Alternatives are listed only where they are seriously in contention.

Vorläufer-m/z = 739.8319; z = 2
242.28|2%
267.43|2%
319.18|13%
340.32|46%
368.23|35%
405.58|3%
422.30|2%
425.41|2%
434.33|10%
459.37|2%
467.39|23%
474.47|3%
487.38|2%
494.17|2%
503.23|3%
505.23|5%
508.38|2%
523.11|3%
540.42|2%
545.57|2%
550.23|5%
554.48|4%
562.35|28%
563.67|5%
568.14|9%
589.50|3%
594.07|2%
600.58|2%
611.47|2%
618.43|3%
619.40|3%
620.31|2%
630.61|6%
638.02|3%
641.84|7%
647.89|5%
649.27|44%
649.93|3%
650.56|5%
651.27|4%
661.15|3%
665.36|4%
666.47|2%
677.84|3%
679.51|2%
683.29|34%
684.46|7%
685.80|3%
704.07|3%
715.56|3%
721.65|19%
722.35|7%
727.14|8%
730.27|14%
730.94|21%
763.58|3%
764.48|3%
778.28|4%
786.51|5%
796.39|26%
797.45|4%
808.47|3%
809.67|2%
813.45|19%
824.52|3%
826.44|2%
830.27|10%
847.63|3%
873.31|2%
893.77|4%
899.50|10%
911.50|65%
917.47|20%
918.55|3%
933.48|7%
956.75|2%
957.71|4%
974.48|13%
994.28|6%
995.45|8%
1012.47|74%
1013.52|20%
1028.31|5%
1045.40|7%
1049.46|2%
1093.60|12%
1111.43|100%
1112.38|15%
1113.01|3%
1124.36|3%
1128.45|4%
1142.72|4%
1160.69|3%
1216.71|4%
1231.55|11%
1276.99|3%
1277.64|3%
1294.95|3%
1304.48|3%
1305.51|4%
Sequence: (cam)-FYVTDFSGADGSR (moderate, 70%)
Labelled peaks:
1111.43: y11+
1012.47: y10+
911.50: y9+
340.32: a2+
649.27: y7+
368.23: b2+
683.29: b5+
562.35: y6+
796.39: y8+
467.39: b3+
730.94: p-H2O++
917.47: b7+
1013.52: y10+ isotope
1112.38: y11+ isotope
974.48: b8+
319.18: y3+
1093.60: y11-H2O+
434.33: y4+
830.27: b6+
899.50: b7-H2O+
568.14: b4+
995.45: y10-NH3+
684.46: b5+ isotope
1045.40: b9+
505.23: y5+
550.23: b4-H2O+
778.28: y8-H2O+
797.45: y8+ isotope
665.36: b5-H2O+
1160.69: b10+
1304.48: b12+
918.55: b7+ isotope
666.47: b5-H2O+ isotope

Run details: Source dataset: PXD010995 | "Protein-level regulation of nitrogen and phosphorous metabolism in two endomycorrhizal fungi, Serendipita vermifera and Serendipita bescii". Sample: Serendipita vermifera MAFF 305830. The protein sample was treated with trypsin for digestion. Fragments were measured at unit resolution, so match them within 0.5 m/z.